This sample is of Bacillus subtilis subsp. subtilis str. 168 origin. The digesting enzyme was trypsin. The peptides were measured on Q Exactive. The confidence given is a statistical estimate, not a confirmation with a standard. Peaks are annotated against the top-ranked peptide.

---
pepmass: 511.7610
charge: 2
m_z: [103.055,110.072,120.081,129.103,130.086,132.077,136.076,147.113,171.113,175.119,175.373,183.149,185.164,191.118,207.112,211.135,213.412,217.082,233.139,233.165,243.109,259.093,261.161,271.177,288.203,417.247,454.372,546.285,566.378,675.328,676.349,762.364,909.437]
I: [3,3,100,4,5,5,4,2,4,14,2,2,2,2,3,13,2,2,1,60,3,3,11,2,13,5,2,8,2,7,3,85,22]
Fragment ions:
- 175.12: y1 +R
- 288.20: y2 +L
- 417.25: y3 +E
- 546.29: y4 +E
- 675.33: y5 +E
- 762.36: y6 +S
- 909.44: y7 +F
- 261.16: b2 +LF
- 271.18: y2-NH3
- 233.17: a2
- 217.08: int SE
- 259.09: int EE
- 120.08: imm(F)
Best hit: LFSEEELR
Estimated probability: 0.99
Chemical formula: C45H71N11O16
Calculated mass: 1021.5080 Da
Error: -0.6 ppm
Matched intensity: 83%
Protein: DNA polymerase III subunit delta (holA, P54459)
Residues: 298-305